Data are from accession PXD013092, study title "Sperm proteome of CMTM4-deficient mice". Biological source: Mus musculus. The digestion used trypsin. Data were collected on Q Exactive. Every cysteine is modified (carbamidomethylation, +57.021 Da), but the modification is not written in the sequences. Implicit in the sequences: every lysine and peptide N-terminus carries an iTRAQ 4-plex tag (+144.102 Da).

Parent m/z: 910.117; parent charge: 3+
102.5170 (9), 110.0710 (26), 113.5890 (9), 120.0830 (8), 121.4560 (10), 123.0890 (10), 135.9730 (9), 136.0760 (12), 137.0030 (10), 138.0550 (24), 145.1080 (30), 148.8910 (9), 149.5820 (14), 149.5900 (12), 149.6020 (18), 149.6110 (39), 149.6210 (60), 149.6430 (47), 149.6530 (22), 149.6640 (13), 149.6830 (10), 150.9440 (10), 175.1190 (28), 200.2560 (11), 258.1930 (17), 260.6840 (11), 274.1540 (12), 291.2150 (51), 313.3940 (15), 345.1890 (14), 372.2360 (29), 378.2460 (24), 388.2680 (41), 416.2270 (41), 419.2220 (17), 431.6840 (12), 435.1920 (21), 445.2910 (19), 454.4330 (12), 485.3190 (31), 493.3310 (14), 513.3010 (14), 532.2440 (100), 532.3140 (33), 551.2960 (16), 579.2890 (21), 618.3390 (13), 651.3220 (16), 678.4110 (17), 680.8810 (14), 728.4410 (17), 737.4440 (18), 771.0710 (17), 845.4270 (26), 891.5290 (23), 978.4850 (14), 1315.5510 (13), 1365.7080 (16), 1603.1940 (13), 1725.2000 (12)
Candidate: EAAYAPPASGNQNHPGMYPVSGPK
Certainty: good, 90%
Mods: only the fixed ones; Chemical formula: C115[13C]6H182N32[15N]2O36S; Theoretical neutral mass: 2727.3319 Da; Intensity explained: 24%; Cleavages seen: 8 of 23; Protein: Lipoma-preferred partner homolog (Lpp, Q8BFW7); Position in protein: 330-353; Organism: Mus musculus; Residues whose order the peaks leave open: A5-Y18, P19-S21
Assigned peaks: 110.07 immonium H, 136.08 immonium Y, 145.11 cleaved tag, 274.15 b1, 291.22 y1, 345.19 b2, 388.27 y2, 416.23 b3, 445.29 y3, 551.30 a4, 579.29 b4, 728.44 y6